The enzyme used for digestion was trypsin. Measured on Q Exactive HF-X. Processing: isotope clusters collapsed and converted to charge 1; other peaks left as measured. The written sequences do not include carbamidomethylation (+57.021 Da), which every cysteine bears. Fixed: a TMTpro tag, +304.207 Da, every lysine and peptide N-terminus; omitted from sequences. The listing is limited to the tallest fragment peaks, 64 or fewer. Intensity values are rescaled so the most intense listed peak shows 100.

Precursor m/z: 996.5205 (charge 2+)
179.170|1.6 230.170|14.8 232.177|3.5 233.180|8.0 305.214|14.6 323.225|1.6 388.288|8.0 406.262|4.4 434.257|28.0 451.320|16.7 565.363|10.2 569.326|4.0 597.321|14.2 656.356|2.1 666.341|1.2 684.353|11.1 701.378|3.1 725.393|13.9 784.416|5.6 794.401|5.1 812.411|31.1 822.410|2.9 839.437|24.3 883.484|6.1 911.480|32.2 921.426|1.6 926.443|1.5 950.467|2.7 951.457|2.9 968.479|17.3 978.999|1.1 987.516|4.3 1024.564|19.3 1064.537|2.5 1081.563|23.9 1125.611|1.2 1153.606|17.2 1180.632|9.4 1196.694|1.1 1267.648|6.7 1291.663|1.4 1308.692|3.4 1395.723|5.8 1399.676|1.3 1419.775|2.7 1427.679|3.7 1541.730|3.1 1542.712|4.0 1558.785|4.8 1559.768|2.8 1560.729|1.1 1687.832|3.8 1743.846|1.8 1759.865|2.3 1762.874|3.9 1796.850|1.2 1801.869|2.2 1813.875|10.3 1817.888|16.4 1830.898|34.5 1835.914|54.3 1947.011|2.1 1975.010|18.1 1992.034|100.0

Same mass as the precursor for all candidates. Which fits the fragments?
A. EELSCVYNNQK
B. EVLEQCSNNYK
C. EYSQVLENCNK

EYSQVLENCNK, candidate C. Matching b and y ions: 4 for A, 4 for B and 20 for C.

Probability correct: 99%
Annotated peaks: 305.214 (tag ion), 406.262 (a1), 434.257 (b1), 451.320 (y1), 565.363 (y2), 569.326 (a2), 597.321 (b2), 656.356 (a3), 666.341 (b3-H2O), 684.353 (b3), 725.393 (y3), 784.416 (a4), 794.401 (b4-H2O), 812.411 (b4), 822.410 (y4-NH3), 839.437 (y4), 883.484 (a5), 911.480 (b5), 950.467 (y5-H2O), 951.457 (y5-NH3), 968.479 (y5), 987.516 (p-H2O²⁺), 1024.564 (b6), 1064.537 (y6-NH3), 1081.563 (y6), 1125.611 (a7), 1153.606 (b7), 1180.632 (y7), 1267.648 (b8), 1291.663 (y8-NH3), 1308.692 (y8), 1395.723 (y9), 1399.676 (a9), 1427.679 (b9), 1541.730 (b10), 1558.785 (y10), 1992.034 (p)